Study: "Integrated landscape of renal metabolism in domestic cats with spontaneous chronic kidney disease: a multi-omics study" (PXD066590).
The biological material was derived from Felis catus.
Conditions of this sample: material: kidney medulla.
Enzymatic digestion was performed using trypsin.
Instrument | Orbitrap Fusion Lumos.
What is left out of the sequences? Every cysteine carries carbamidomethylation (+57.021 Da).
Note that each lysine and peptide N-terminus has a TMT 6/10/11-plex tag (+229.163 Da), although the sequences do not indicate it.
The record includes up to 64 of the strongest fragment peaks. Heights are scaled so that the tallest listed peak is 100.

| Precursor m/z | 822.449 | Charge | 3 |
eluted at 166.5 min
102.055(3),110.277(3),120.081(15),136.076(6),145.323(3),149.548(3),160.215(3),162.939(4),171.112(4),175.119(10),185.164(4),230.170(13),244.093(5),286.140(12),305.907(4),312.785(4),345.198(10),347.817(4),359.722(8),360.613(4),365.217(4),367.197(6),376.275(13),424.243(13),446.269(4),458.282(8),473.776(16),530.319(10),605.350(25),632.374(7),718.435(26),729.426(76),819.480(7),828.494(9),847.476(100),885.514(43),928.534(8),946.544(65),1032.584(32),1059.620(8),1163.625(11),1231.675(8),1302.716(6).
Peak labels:
y1: 175.119
y4: 446.269
y6: 632.374
y7: 729.426
y7++: 365.217
y8: 828.494
y9: 885.514
y10: 1032.584
y11: 1163.625
b1: 345.198
b2: 458.282
b3: 605.350
b4: 718.435
b5: 847.476
b6: 946.544
b7: 1059.620
b9: 1231.675
b10: 1302.716
b6-H2O: 928.534
a5: 819.480
LG internal: 171.112
GDA internal: 244.093
LGD internal: 286.140
Imm-E: 102.055
Imm-F: 120.081
tag ion: 230.170
Call: DLFLEVLGDAMFGVPSVTVAR
How sure: 99%
Elemental formula: C110[13C]4H182N25[15N]O32S; Theoretical neutral mass: 2464.3239 Da; Matched intensity: 83%; Stretches of unproven order: G8-D9, S16-V17, T18-A20